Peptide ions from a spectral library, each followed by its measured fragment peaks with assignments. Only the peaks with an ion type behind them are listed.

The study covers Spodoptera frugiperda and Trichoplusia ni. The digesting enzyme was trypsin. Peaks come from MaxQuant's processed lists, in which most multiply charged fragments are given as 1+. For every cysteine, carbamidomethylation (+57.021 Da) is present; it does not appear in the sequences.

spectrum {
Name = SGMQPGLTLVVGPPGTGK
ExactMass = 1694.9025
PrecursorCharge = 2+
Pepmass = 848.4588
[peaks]
MZ 129.102 INT 530 = y1-H2O
MZ 130.086 INT 177 = y1-NH3
MZ 147.113 INT 268 = y1
MZ 268.165 INT 169 = PGL internal
MZ 276.101 INT 392 = b3
MZ 351.203 INT 219 = VGPP internal
MZ 404.158 INT 99 = b4
MZ 459.257 INT 197 = y5
MZ 482.299 INT 170 = PGLTL internal
MZ 538.298 INT 138 = y6-H2O
MZ 556.309 INT 771 = y6
MZ 581.365 INT 133 = PGLTLV internal
MZ 595.320 INT 124 = y7-H2O
MZ 613.330 INT 999 = y7
MZ 712.398 INT 512 = y8
MZ 811.468 INT 230 = y9
MZ 924.557 INT 147 = y10
MZ 1025.599 INT 199 = y11
MZ 1292.758 INT 444 = y14
}
Est. probability: 99%

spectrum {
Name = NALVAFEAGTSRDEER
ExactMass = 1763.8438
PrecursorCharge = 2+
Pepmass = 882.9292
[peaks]
MZ 120.081 INT 14 = imm(F)
MZ 158.093 INT 51 = a2
MZ 175.119 INT 119 = y1
MZ 186.088 INT 85 = b2
MZ 271.176 INT 33 = a3
MZ 282.144 INT 12 = b3-NH3
MZ 284.196 INT 10 = ALV internal
MZ 299.172 INT 151 = b3
MZ 304.161 INT 116 = y2
MZ 398.241 INT 33 = b4
MZ 433.205 INT 73 = y3
MZ 469.277 INT 14 = b5
MZ 548.232 INT 11 = y4
MZ 873.925 INT 32 = parent-H2O²⁺
MZ 932.407 INT 22 = y8-NH3
MZ 1003.443 INT 21 = y9-NH3
MZ 1020.469 INT 64 = y9
MZ 1132.491 INT 27 = y10-NH3
MZ 1279.558 INT 36 = y11-NH3
MZ 1296.581 INT 19 = y11
MZ 1332.652 INT 58 = b13
MZ 1350.594 INT 62 = y12-NH3
MZ 1367.624 INT 34 = y12
MZ 1433.698 INT 20 = a14
MZ 1449.667 INT 29 = y13-NH3
MZ 1461.696 INT 51 = b14
MZ 1562.752 INT 14 = y14-NH3
MZ 1579.775 INT 19 = y14
MZ 1590.739 INT 15 = b15
MZ 1650.812 INT 12 = y15
MZ 1764.851 INT 999 = parent
}
Est. probability: 99%

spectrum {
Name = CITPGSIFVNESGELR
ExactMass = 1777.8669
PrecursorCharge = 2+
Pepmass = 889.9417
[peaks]
MZ 120.081 INT 97 = imm(F)
MZ 133.043 INT 91 = a1
MZ 155.081 INT 91 = PG internal
MZ 175.119 INT 149 = y1
MZ 215.139 INT 113 = IT internal
MZ 224.103 INT 78 = PGS-H2O internal
MZ 242.114 INT 152 = PGS internal
MZ 246.127 INT 897 = a2
MZ 274.122 INT 453 = b2
MZ 288.203 INT 162 = y2
MZ 325.151 INT 39 = VNE-H2O internal
MZ 343.162 INT 38 = VNE internal
MZ 355.198 INT 64 = PGSI internal
MZ 357.158 INT 76 = b3-H2O
MZ 375.170 INT 390 = b3
MZ 474.271 INT 84 = y4
MZ 502.266 INT 50 = PGSIF internal
MZ 561.301 INT 151 = y5
MZ 690.342 INT 78 = y6
MZ 804.383 INT 270 = y7
MZ 903.453 INT 253 = y8
MZ 1050.521 INT 509 = y9
MZ 1163.606 INT 138 = y10
MZ 1250.638 INT 104 = y11
MZ 1307.661 INT 164 = y12
MZ 1386.705 INT 45 = y13-H2O
MZ 1387.691 INT 62 = y13-NH3
MZ 1404.712 INT 999 = y13
MZ 1505.758 INT 179 = y14
}
Est. probability: 99%

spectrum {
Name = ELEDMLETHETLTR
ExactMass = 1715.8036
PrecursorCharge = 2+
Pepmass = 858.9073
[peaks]
MZ 110.072 INT 124 = imm(H)
MZ 175.119 INT 451 = y1
MZ 215.139 INT 999 = a2
MZ 225.123 INT 324 = b2-H2O
MZ 227.066 INT 102 = ED-H2O internal
MZ 231.098 INT 74 = ET internal
MZ 243.134 INT 395 = b2
MZ 245.077 INT 405 = ED internal
MZ 247.075 INT 104 = DM internal
MZ 276.167 INT 138 = y2
MZ 354.166 INT 171 = b3-H2O
MZ 358.162 INT 116 = LED internal
MZ 368.156 INT 68 = ETH internal
MZ 372.178 INT 67 = b3
MZ 376.117 INT 160 = EDM internal
MZ 389.251 INT 108 = y3
MZ 469.193 INT 501 = b4-H2O
MZ 487.204 INT 179 = b4
MZ 490.299 INT 356 = y4
MZ 618.241 INT 85 = b5
MZ 619.341 INT 302 = y5
MZ 756.400 INT 578 = y6
MZ 968.481 INT 245 = y8-H2O
MZ 986.491 INT 938 = y8
MZ 1099.575 INT 765 = y9
MZ 1230.616 INT 422 = y10
MZ 1345.641 INT 409 = y11
MZ 1456.672 INT 136 = y12-H2O
MZ 1474.684 INT 233 = y12
}
Est. probability: 99%